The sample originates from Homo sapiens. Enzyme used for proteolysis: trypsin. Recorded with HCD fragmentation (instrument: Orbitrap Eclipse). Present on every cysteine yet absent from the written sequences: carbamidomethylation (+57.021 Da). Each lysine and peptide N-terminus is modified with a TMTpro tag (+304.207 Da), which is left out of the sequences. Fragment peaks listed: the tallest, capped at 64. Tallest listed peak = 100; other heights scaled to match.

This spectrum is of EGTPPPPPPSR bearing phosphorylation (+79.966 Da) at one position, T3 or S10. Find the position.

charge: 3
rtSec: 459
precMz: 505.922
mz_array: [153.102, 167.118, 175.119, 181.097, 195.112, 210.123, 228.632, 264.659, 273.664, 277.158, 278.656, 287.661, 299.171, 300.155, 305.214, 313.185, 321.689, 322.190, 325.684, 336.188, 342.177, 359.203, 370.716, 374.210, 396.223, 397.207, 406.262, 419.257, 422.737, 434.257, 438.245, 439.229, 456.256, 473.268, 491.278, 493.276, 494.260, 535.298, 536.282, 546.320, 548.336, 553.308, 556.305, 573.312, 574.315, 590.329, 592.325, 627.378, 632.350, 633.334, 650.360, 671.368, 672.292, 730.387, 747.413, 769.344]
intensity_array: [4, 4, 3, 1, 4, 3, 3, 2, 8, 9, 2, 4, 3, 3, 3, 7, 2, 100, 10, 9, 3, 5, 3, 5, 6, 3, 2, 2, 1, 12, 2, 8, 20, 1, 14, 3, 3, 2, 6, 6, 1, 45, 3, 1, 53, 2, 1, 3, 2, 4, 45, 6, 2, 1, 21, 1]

The site turns out to be T3: EGT(ph)PPPPPPSR. Looking at y5 at 553.308, y6 at 650.360 and y7 at 747.413, the match is with T3, not with S10.

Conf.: very high, 99%
Fragment ions:
y1 175.119
y3 359.203
y4 456.256
y4^2 228.632
y5 553.308
y5^2 277.158
y6 650.360
y6^2 325.684
y7 747.413
y7^2 374.210
y8^2 422.737
b1 434.257
b2 491.278
b3 672.292
b4 769.344
y3-NH3 342.177
y4-H2O 438.245
y4-NH3 439.229
y5-H2O 535.298
y5-NH3 536.282
y6-H2O 632.350
y6-NH3 633.334
y7-NH3 730.387
b3-H3PO4 574.315
b4-H3PO4 671.368
a1 406.262
parent-H3PO4^3 473.268
PP-CO internal 167.118
PP internal 195.112
intact tag 305.214